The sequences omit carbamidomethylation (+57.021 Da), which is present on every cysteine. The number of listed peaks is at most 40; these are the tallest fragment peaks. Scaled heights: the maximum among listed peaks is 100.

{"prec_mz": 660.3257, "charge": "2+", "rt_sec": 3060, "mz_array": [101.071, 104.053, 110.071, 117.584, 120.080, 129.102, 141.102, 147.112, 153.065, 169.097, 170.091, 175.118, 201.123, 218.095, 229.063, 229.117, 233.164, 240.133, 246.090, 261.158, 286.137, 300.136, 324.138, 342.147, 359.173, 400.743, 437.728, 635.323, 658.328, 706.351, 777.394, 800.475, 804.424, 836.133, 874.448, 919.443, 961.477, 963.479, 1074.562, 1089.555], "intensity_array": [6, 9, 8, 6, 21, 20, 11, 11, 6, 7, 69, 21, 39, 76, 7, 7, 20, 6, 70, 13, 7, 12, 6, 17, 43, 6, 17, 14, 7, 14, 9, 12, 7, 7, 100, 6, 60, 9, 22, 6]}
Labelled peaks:
175.118  y1
635.323  y5
777.394  y7
874.448  y8
437.728  y8++
961.477  y9
1074.562  y10
246.090  b2
359.173  b3
229.063  b2-NH3
342.147  b3-NH3
218.095  a2
141.102  int. PA-CO
169.097  int. PA
201.123  int. LS
240.133  int. PAA
101.071  Q immonium
104.053  M immonium
120.080  F immonium
First choice: NMLSPAANFQAR
Estimated probability: 99%
Elemental formula: C56H90N18O17S | Calculated mass: 1318.6452 Da | Precursor error: -6.3 ppm | Bond coverage: 6 of 11 | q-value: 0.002 | Protein: Alginate export domain-containing protein (NITMOv2_4425, A0A0K2GIM6) | Residues the ladder does not order: N1-M2, N8-A11

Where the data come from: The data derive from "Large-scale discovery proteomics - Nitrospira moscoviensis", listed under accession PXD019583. The material is from Nitrospira moscoviensis. Experimental condition: run type: fraction series; strain: M-1; genome: NZ_CP011801.1; material: cells; medium: NOB mineral salts medium with nitrite; setting: membrane bioreactor, steady state; extract: soluble protein fraction, high pH reversed-phase fractionated; fraction: high pH fraction 8. Protease for the digest: trypsin. Measurements were performed with Q Exactive as the instrument.